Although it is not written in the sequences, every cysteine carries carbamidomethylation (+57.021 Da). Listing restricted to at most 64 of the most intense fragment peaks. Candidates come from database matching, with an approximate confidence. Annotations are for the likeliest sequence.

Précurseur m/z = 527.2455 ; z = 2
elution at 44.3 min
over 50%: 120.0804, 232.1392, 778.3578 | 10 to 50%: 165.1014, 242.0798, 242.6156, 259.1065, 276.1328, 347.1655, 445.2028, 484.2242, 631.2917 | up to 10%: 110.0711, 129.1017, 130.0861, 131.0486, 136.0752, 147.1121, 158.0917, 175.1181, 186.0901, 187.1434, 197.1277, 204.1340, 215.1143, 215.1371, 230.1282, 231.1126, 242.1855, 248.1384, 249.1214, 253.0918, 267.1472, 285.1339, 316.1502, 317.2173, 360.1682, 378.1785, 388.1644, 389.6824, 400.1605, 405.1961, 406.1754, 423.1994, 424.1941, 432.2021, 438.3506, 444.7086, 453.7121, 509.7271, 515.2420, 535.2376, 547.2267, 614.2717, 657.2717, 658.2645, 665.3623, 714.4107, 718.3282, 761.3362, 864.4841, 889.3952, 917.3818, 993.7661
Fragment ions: 175.1181 [y1] | 232.1392 [y2] | 347.1655 [y3] | 484.2242 [y4] | 242.6156 [y4(2+)] | 631.2917 [y5] | 316.1502 [y5(2+)] | 778.3578 [y6] | 389.6824 [y6(2+)] | 453.7121 [y7(2+)] | 276.1328 [b2] | 423.1994 [b3] | 158.0917 [y1-NH3] | 215.1143 [y2-NH3] | 761.3362 [y6-NH3] | 889.3952 [y7-NH3] | 445.2028 [y7-NH3(2+)] | 259.1065 [b2-NH3] | 406.1754 [b3-NH3] | 248.1384 [a2] | 253.0918 [HN[Deamidated] internal] | 285.1339 [FH internal] | 400.1605 [FHN[Deamidated] internal] | 432.2021 [FFH internal] | 547.2267 [FFHN[Deamidated] internal] | 110.0711 [immonium H] | 120.0804 [immonium F]
Proposed peptide: FQFFHN[Deamidated]GR [confident]
Elemental formula: C50H64N14O12
Calculated monoisotopic mass: 1052.4828 Da
Precursor mass error: -6.0 ppm
Share of listed intensity explained: 78%
Source protein: Inositol hexakisphosphate kinase 2 (IP6K2, Q9UHH9)
Position in protein: 290-297
Measured neutral mass: 1052.476 Da
Stretches of unproven order: none

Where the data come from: Sample organism: Homo sapiens. The fragments were produced by HCD.